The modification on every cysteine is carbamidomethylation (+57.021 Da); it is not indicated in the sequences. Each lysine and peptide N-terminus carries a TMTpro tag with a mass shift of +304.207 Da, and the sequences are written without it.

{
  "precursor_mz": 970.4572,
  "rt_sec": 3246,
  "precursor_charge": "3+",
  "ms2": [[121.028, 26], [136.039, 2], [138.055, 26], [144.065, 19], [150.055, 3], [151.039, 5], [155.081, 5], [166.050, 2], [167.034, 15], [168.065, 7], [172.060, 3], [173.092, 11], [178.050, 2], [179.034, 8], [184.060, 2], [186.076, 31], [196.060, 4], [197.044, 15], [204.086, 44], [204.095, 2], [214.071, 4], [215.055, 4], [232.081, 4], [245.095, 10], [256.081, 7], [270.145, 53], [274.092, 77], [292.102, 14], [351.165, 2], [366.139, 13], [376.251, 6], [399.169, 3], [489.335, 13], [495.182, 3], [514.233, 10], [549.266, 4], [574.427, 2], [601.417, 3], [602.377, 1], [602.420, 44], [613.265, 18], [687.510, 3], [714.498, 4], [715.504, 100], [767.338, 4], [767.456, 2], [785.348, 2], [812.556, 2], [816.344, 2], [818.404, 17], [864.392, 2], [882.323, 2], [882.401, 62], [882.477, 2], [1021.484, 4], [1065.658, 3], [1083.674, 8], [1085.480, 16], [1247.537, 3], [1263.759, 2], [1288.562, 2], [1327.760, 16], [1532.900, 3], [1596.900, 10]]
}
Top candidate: ALLIPPSSPM(+15.99)PGP with O-linked sugar of composition HexNAc2Hex2NeuAc2 (+1312.455 Da); the site is not settled, probability 90%
Neutral mass: 2908.350 Da
Assigned peaks: y2 (173.092), y3 (270.145), y5 (514.233), y8 (785.348), y9 (882.401), b1 (376.251), b2 (489.335), b3 (602.420), b4 (715.504), b5 (812.556), b8 (1083.674), b10 (1327.760), y2-H2O (155.081), y4-H2O (399.169), y8-H2O (767.338), y9-CH4SO (818.404), y9-H2O (864.392), b8-H2O (1065.658), b10-CH4SO (1263.759), a3 (574.427), a4 (687.510), HexNAc fragment oxonium (138.055), HexNAc fragment oxonium (144.065), HexNAc-2H2O oxonium (168.065), HexNAc-H2O oxonium (186.076), HexNAc oxonium (204.086), NeuAc-H2O oxonium (274.092), NeuAc oxonium (292.102), HexHexNAc oxonium (366.139), Y0 (1596.900), internal PM(+15.99) (245.095), internal PPSSPM(+15.99) (613.265)

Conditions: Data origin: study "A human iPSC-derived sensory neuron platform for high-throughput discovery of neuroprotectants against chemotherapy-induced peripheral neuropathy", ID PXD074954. Organism(s): Homo sapiens. Sample details: run type: fraction series; extract: Fe-NTA phosphopeptide enrichment; fraction: 22. The peptides come from proteins digested with trypsin. How were the spectra acquired? On Orbitrap Ascend, using HCD.